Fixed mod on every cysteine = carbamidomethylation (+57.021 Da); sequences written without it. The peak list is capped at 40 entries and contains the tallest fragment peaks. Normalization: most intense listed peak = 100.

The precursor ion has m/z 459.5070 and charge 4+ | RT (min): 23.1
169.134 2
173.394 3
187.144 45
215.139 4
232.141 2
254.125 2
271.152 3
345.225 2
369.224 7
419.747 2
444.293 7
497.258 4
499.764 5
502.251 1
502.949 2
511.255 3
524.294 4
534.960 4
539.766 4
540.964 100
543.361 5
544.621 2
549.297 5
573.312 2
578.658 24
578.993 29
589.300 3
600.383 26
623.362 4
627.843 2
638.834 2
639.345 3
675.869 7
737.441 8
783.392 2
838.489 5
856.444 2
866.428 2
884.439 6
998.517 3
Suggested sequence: TINRPGVVCTHGVVLGR
Confidence: almost certain, 99%
Modifications: only the fixed ones; Elemental formula: C78H135N27O22S; Monoisotopic mass: 1833.9996 Da; Mass error: -0.4 ppm; Explained intensity: 83%; Source protein: Uncharacterized protein (FEAC_03980, A0A0D8FWI7); Order not shown by the fragments: P5-V7, G16-R17
Ions assigned: 187.144 (a2+), 215.139 (b2+), 232.141 (y2+), 271.152 (int(NR)), 345.225 (y3+), 369.224 (y7++), 419.747 (y8++), 444.293 (y4+), 499.764 (y9++), 502.949 (y14+++), 540.964 (y15+++), 543.361 (y5+), 549.297 (y10++), 578.658 (y16+++), 578.993 (y16+++ 13C), 600.383 (y6+), 675.869 (y13++), 737.441 (y7+), 838.489 (y8+), 998.517 (y9+)

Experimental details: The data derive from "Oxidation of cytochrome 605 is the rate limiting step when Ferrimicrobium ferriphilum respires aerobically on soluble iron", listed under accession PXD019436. The sample comes from Ferrimicrobium acidiphilum DSM 19497. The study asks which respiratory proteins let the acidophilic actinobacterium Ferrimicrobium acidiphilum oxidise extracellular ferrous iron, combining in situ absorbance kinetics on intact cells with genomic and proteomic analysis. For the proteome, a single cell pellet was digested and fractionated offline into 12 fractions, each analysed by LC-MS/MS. Sample details: run type: fraction series; strain: DSM 19497; material: cells; fraction: basic reverse phase fraction 11. Digest: trypsin. Note that the data were acquired on Orbitrap Fusion with HCD fragmentation.